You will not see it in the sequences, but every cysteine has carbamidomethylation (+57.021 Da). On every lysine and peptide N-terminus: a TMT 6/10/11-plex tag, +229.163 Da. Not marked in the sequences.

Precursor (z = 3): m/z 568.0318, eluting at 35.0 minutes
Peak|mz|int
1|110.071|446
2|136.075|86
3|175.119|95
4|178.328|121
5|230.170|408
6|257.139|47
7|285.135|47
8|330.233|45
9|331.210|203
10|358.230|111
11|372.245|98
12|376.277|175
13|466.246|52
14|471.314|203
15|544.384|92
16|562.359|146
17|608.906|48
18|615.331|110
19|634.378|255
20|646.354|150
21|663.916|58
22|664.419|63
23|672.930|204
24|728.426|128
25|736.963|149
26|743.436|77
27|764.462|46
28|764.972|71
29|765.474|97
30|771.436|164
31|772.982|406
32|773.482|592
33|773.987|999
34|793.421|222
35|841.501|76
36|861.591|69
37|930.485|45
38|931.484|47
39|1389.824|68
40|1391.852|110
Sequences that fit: {"QQELIQKK": "confident"}
Share of listed intensity explained: 24%
Protein: ATP-dependent DNA helicase Q1 (RECQL, P46063)
Location: 32-39
Species: Homo sapiens
Residues the ladder does not order: Q6-K7
Peak labels: 230.170 is tag ion; 330.233 is a(1); 358.230 is b(1); 376.277 is y(1); 544.384 is y(5) 2+; 562.359 is precursor-NH3 3+; 608.906 is y(6) 2+; 615.331 is b(3); 663.916 is b(7) 2+; 664.419 is y(7)-NH3 2+; 672.930 is y(7) 2+; 841.501 is b(5); 861.591 is y(3)

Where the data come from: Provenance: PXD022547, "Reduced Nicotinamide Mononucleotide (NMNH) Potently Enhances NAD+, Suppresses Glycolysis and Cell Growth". Sample organism: Homo sapiens. Sample details: material: cultured cells. Protein digestion was performed with trypsin. How were the spectra acquired? On Orbitrap Fusion Lumos, using HCD.